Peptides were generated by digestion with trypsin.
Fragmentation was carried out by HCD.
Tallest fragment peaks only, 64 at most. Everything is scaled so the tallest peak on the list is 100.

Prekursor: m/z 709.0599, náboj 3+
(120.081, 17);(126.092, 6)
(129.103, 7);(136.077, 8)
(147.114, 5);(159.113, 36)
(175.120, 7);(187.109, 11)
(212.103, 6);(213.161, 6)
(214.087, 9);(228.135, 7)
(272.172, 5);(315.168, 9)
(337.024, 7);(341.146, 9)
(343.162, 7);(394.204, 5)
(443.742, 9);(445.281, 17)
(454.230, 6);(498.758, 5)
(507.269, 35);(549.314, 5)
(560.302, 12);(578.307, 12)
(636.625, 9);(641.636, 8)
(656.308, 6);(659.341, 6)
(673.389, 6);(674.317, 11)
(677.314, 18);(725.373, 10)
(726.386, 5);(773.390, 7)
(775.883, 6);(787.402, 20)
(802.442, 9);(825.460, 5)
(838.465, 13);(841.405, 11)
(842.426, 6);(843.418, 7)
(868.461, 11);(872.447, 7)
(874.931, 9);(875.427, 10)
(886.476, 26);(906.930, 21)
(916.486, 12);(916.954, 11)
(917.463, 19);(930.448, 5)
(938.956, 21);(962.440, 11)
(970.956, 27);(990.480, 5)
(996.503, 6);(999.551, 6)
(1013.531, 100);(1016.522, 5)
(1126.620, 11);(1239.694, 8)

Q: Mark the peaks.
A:
y1: 147.114
y4: 445.281
y5: 560.302
y6: 673.389
y7: 802.442
y8: 916.486
y9: 1013.531
y9++: 507.269
y10: 1126.620
y11: 1239.694
b2: 228.135
b3: 343.162
b6: 674.317
b7: 787.402
b7++: 394.204
b8: 886.476
b8++: 443.742
b9: 999.551
y1-H2O: 129.103
y9-NH3: 996.503
y9-NH3++: 498.758
b6-H2O: 656.308
b8-H2O: 868.461
a3: 315.168
int. PN: 212.103
int. IV: 213.161
int. PNE: 341.146
int. LPNE: 454.230

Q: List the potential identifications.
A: [+42.0106]-GKDLSMIVLLPNEIDGLQK
Estimated probability: 99%

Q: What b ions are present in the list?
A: b2, b3, b6, b7, b8 and b9.

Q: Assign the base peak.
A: For m/z 1013.531, the assignment is y9: the last 9 residues (PNEIDGLQK), charge 1+.

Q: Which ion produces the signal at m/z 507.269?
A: Ion: y9++. m/z: 507.269. Corresponds to the last 9 residues (PNEIDGLQK), charge 2+.

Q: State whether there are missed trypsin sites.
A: 1, namely after K2.